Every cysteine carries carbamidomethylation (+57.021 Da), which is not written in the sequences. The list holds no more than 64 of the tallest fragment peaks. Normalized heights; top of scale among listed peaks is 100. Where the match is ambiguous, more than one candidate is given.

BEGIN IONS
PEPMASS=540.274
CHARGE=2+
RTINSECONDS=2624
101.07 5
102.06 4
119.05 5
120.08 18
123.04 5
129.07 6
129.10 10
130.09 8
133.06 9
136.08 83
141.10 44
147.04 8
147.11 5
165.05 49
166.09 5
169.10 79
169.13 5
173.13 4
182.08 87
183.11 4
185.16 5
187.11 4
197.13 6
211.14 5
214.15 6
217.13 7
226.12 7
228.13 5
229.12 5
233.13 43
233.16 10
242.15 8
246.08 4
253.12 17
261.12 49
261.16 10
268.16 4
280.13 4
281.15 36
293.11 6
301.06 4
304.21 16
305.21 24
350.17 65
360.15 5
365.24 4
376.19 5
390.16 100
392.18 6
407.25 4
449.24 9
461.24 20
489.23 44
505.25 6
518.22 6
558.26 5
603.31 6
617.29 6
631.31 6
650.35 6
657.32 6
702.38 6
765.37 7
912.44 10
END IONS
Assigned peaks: 182.08 [y1], 253.12 [y2], 350.17 [y3], 449.24 [y4], 129.07 [b2], 242.15 [b3], 631.31 [b6], 101.07 [a2], 214.15 [a3], 268.16 [int(GIP)], 390.16 [int(PYE)], 392.18 [int(YEV)], 489.23 [int(PYEV)], 657.32 [int(PYEVPA)], 102.06 [Imm-E], 136.08 [Imm-Y]
Peptide matches:
#1 AGIPYEVPAY - almost certain
PTMs: none; Matched intensity: 43%; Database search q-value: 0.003; Termini: one end was not made by the enzyme; Order taken from the database: A1-G2, P4-E6

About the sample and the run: Digestion was done with trypsin. Acquisition details: instrument Q Exactive HF, fragmentation HCD.